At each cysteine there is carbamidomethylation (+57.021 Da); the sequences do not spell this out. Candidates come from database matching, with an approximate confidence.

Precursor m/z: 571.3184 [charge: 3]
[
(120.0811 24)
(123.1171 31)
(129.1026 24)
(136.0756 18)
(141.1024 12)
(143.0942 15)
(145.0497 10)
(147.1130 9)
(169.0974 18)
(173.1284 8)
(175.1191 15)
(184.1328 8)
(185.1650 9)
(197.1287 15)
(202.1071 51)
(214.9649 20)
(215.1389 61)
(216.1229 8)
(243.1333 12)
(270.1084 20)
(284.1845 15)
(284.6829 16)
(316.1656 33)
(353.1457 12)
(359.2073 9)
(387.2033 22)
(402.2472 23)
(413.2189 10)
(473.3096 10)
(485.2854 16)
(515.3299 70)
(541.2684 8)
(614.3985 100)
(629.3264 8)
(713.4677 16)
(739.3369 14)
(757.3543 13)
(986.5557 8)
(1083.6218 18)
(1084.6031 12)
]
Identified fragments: 515.3299 y4; 614.3985 y5; 713.4677 y6; 986.5557 y9; 1083.6218 y10; 243.1333 b2; 629.3264 b6; 215.1389 a2; 270.1084 internal PGD; 316.1656 internal PAF; 387.2033 internal PAFA; 120.0811 imm(F)
Suggested sequence: EIPAFAPGDTVVVQVR(me) 0.90
PTMs: methylation on R16 | Measured neutral mass: 1710.933 Da

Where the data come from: Peptides were produced with trypsin as the protease. Spectra from Q Exactive HF-X, fragmentation method HCD.